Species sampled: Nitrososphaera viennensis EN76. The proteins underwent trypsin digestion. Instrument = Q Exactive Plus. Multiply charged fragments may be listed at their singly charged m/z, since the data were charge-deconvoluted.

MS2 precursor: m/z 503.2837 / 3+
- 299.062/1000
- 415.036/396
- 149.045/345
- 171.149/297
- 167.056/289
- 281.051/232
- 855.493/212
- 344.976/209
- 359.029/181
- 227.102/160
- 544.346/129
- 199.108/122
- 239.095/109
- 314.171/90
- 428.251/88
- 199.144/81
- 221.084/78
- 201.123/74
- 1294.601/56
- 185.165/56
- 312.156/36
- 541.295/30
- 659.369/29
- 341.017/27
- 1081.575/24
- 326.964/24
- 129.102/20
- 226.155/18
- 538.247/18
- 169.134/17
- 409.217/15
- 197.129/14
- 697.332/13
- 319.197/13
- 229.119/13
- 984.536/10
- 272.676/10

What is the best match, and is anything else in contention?
VVDLPEPVDPKTAK, probability 99%

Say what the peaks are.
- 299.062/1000 [?]
- 415.036/396 [?]
- 149.045/345 [?]
- 171.149/297 [a2]
- 167.056/289 [?]
- 281.051/232 [?]
- 855.493/212 [y8]
- 344.976/209 [?]
- 359.029/181 [?]
- 227.102/160 [?]
- 544.346/129 [y5]
- 199.108/122 [?]
- 239.095/109 [?]
- 314.171/90 [b3]
- 428.251/88 [y8 2+]
- 199.144/81 [b2]
- 221.084/78 [?]
- 201.123/74 [y2-NH3]
- 1294.601/56 [?]
- 185.165/56 [?]
- 312.156/36 [int. PVD]
- 541.295/30 [y10 2+]
- 659.369/29 [y6]
- 341.017/27 [?]
- 1081.575/24 [?]
- 326.964/24 [?]
- 129.102/20 [y1-H2O]
- 226.155/18 [?]
- 538.247/18 [int. PEPVD]
- 169.134/17 [?]
- 409.217/15 [?]
- 197.129/14 [?]
- 697.332/13 [?]
- 319.197/13 [y3]
- 229.119/13 [?]
- 984.536/10 [y9]
- 272.676/10 [y5 2+]